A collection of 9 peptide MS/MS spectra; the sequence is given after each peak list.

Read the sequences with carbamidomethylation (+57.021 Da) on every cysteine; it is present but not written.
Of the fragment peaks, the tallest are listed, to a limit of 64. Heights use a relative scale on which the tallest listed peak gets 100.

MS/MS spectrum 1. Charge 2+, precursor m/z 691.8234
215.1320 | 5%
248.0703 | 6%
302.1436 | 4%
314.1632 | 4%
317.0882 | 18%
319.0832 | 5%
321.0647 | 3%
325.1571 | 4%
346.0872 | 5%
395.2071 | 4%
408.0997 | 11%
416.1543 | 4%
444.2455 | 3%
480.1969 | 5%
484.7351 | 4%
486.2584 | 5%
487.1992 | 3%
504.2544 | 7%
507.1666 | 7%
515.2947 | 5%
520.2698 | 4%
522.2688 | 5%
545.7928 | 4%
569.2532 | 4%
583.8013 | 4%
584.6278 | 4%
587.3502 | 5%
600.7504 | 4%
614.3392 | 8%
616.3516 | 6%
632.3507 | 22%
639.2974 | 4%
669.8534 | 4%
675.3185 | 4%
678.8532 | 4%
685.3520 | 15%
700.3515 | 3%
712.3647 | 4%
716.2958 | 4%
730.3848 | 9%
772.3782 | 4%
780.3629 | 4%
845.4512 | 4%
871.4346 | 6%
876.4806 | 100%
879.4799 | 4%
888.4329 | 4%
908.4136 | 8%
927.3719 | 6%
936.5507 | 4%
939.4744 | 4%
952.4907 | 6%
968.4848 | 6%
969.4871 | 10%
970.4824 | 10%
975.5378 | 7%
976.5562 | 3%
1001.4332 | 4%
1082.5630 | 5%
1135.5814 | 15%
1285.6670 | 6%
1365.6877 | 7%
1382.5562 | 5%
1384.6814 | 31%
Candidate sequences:
* SCCVPFGSLIDK [90%]
Calculated monoisotopic mass: 1381.6370 Da
Matched peaks:
mz,ion
248.0703,b2
408.0997,b3
507.1666,b4
614.3392,y6-H2O
632.3507,y6
639.2974,y11-H2O^2
876.4806,y8
975.5378,y9
1135.5814,y10

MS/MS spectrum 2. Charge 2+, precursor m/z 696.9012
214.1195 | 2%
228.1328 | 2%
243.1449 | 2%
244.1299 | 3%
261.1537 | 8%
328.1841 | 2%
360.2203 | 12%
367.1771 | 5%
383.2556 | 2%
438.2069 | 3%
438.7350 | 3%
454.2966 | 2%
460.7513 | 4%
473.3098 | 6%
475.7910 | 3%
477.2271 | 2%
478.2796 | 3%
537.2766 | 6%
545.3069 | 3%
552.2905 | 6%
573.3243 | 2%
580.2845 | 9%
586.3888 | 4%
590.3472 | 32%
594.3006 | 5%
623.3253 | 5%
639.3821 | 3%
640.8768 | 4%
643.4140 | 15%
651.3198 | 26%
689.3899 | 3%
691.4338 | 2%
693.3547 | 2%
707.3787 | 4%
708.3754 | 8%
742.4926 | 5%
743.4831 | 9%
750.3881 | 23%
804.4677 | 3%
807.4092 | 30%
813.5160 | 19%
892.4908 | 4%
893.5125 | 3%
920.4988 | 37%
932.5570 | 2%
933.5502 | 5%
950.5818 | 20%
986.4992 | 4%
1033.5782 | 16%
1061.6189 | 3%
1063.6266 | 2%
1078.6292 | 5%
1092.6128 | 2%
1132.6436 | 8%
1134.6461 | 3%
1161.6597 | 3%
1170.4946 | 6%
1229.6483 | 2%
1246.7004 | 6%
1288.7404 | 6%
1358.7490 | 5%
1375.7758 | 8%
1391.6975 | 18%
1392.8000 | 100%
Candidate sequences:
* TFFRISAPLVNK [90%]
Calculated monoisotopic mass: 1391.7925 Da
Matched peaks:
mz,ion
243.1449,y2-H2O
244.1299,y2-NH3
261.1537,y2
360.2203,y3
460.7513,b8^2
473.3098,y4
552.2905,b4
920.4988,b8
1033.5782,b9
1132.6436,b10
1229.6483,b11-NH3
1246.7004,b11
1392.8000,precursor

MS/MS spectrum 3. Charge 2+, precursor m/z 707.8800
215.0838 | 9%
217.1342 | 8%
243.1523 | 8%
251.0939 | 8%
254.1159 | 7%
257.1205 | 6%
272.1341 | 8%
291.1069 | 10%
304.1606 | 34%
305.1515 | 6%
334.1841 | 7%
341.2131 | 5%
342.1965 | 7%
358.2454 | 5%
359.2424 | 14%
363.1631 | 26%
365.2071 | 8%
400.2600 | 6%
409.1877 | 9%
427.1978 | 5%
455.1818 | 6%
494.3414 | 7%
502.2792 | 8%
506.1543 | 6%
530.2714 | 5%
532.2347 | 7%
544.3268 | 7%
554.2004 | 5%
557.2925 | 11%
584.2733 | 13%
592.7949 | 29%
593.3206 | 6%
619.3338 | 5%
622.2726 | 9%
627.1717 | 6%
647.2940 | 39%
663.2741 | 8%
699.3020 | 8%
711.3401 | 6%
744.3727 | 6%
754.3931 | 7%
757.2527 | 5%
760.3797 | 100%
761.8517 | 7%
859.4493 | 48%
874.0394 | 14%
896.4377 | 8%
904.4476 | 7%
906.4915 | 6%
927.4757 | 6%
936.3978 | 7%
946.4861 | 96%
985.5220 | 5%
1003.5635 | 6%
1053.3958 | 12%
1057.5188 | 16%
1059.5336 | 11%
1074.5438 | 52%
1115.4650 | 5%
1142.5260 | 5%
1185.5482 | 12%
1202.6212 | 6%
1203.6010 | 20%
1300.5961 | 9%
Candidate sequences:
* VLQQSVLEVDER [99%]
Calculated monoisotopic mass: 1413.7464 Da
Matched peaks:
mz,ion
304.1606,y2
341.2131,b3
592.7949,y10-H2O^2
647.2940,y5
760.3797,y6
859.4493,y7
946.4861,y8
1057.5188,y9-NH3
1074.5438,y9
1202.6212,y10

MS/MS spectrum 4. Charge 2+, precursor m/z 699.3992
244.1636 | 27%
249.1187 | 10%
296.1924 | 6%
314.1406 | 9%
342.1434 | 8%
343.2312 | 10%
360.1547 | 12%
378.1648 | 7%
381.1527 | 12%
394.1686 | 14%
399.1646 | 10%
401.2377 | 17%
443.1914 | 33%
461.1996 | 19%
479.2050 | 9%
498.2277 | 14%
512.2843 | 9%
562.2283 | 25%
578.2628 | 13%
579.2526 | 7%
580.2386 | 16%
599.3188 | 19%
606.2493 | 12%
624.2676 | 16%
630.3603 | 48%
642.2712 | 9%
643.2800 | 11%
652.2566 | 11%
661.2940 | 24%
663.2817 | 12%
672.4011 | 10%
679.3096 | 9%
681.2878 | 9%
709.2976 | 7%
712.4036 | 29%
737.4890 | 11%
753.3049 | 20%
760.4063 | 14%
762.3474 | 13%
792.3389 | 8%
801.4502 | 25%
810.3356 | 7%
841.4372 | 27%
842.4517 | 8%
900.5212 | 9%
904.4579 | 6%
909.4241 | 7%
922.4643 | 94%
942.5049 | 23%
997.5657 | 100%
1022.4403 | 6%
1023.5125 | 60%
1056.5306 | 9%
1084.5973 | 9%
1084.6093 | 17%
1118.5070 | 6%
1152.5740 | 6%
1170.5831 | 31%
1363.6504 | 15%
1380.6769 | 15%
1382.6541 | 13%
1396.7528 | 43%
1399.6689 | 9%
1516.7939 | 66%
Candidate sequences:
* LSLSPVEGNILQK [90%]
Calculated monoisotopic mass: 1396.7926 Da
Matched peaks:
mz,ion
296.1924,b3-H2O
401.2377,b4
672.4011,y6
801.4502,y7
900.5212,y8
997.5657,y9
1084.5973,y10

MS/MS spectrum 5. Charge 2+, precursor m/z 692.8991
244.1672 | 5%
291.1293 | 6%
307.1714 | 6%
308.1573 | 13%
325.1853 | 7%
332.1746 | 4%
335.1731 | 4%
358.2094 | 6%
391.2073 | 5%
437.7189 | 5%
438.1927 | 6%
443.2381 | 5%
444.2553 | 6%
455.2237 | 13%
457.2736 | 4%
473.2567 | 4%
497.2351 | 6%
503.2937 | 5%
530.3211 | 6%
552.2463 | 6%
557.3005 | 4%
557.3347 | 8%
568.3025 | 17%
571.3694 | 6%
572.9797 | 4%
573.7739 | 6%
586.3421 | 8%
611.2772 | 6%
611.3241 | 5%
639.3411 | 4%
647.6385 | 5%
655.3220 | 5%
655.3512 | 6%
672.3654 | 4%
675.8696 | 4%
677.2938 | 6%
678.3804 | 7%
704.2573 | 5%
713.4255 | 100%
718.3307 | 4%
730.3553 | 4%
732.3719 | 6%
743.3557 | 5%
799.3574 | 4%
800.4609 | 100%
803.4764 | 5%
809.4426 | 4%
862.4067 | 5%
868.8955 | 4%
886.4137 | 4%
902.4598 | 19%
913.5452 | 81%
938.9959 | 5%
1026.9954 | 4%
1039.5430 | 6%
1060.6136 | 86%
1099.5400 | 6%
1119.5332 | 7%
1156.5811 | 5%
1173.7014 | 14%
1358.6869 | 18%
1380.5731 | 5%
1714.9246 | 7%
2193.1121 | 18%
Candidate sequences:
* NPLFLSPIITNR [99%]
Calculated monoisotopic mass: 1383.7874 Da
Matched peaks:
mz,ion
307.1714,b3-H2O
308.1573,b3-NH3
325.1853,b3
358.2094,PLF internal
455.2237,b4-NH3
457.2736,y8^2
503.2937,y4
568.3025,b5-NH3
655.3512,b6-NH3
672.3654,b6
713.4255,y6
800.4609,y7
913.5452,y8
1060.6136,y9
1173.7014,y10

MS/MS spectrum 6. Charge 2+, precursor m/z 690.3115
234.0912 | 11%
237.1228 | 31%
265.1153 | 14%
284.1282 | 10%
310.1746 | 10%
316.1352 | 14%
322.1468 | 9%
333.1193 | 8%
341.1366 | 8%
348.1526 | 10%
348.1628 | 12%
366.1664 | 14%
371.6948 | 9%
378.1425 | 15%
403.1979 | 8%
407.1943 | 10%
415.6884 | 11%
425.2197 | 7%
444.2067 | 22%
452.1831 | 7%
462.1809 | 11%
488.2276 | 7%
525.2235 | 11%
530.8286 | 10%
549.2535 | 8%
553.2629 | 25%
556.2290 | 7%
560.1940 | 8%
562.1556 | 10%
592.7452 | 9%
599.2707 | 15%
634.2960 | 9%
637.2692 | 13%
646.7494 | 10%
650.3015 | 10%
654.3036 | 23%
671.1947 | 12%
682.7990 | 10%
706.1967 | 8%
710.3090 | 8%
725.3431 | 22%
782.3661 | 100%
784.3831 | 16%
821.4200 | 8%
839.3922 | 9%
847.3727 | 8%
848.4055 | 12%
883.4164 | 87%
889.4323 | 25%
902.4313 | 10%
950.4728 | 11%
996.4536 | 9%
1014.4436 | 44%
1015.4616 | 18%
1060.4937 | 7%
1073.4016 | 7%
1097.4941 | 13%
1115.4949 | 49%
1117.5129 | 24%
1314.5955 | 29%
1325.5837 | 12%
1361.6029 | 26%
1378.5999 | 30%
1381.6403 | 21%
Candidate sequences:
* TYTMTGATENYK [99%]
Calculated monoisotopic mass: 1378.6075 Da
Matched peaks:
mz,ion
237.1228,a2
265.1153,b2
310.1746,y2
348.1526,b3-H2O
366.1664,b3
407.1943,y3-NH3
549.2535,y10-H2O^2
553.2629,y4
637.2692,b6-H2O
654.3036,y5
725.3431,y6
782.3661,y7
883.4164,y8
996.4536,y9-H2O
1014.4436,y9
1097.4941,y10-H2O
1115.4949,y10

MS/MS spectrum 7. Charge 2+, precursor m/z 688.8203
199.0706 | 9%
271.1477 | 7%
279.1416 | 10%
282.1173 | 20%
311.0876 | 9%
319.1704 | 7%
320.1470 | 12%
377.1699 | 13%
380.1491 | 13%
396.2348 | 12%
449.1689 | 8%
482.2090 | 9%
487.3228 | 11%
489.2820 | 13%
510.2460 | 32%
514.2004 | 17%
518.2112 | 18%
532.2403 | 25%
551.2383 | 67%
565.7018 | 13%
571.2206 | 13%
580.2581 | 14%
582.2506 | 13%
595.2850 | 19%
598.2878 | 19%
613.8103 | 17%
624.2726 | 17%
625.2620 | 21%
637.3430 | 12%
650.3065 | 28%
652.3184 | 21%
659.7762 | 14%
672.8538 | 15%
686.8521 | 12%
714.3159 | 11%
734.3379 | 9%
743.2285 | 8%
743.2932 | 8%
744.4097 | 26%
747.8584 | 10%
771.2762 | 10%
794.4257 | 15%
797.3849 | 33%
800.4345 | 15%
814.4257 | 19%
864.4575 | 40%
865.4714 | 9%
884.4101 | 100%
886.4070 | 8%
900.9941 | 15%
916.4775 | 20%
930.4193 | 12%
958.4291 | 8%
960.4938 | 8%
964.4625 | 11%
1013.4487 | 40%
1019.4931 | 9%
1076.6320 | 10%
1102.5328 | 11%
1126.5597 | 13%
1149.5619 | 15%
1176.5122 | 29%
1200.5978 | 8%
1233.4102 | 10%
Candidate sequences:
* SLYESFVSSSDR [99%]
Calculated monoisotopic mass: 1375.6256 Da
Matched peaks:
mz,ion
551.2383,y5
580.2581,b5
650.3065,y6
884.4101,y8
1013.4487,y9
1176.5122,y10

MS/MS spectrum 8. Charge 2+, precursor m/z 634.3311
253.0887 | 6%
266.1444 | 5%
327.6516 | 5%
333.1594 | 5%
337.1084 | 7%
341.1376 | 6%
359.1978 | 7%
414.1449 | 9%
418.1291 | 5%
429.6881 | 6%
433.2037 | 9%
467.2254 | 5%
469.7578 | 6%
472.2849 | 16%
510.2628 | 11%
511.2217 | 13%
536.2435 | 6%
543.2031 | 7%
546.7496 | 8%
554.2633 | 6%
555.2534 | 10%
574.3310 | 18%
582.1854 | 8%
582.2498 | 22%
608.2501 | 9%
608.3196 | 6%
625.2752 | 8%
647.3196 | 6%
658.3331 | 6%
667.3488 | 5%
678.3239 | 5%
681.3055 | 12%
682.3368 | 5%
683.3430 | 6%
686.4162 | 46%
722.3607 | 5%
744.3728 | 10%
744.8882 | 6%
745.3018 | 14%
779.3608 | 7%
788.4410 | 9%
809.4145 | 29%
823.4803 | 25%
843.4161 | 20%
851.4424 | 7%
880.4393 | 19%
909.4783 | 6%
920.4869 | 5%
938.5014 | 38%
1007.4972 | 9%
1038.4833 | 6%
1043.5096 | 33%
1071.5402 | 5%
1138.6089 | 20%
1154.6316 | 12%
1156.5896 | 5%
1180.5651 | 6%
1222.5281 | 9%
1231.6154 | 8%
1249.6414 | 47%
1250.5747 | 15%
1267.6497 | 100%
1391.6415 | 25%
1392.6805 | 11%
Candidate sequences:
* ESIDHLTIPSR [99%]
Calculated monoisotopic mass: 1266.6568 Da
Matched peaks:
mz,ion
359.1978,y3
467.2254,DHLT internal
469.7578,y8^2
472.2849,y4
582.2498,b5
686.4162,y6
823.4803,y7
909.4783,b8
920.4869,y8-H2O
938.5014,y8
1138.6089,y10

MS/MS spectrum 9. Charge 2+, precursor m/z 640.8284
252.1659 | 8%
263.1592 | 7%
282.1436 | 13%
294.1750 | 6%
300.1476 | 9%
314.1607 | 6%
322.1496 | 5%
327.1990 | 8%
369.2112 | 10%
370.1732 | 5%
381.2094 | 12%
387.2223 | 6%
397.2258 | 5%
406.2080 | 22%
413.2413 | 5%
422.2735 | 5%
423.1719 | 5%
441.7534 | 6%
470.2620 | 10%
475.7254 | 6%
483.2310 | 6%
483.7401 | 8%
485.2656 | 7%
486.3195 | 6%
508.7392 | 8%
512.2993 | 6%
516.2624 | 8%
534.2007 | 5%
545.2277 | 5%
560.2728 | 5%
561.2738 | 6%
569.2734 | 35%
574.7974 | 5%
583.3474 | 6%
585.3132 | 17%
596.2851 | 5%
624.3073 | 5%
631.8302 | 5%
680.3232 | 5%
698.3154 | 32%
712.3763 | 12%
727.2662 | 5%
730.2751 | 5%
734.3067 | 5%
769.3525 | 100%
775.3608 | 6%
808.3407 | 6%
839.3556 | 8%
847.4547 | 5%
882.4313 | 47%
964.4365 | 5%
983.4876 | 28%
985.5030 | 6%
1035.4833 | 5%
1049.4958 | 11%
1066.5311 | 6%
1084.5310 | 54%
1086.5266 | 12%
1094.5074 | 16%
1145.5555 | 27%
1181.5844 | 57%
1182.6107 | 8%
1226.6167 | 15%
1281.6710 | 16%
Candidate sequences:
* VPTTLAEYCVK [99%]
Calculated monoisotopic mass: 1279.6482 Da
Matched peaks:
mz,ion
381.2094,b4-H2O
387.2223,TTLA internal
406.2080,y3
413.2413,PTTL internal
483.7401,y8-NH3^2
512.2993,b5
569.2734,y4
583.3474,b6
631.8302,precursor-H2O^2
698.3154,y5
712.3763,b7
769.3525,y6
882.4313,y7
983.4876,y8
1035.4833,b9
1066.5311,y9-H2O
1084.5310,y9
1181.5844,y10

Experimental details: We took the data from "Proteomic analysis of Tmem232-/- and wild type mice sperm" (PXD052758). The specimen is from Mus musculus. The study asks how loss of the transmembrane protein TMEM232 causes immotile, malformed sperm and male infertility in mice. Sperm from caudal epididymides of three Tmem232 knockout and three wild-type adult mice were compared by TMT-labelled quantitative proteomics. Peptides were generated by digestion with trypsin. Instrument for these spectra: timsTOF Pro. These are deconvoluted peaks, so an ion of higher charge, the precursor included, can appear at its 1+ m/z.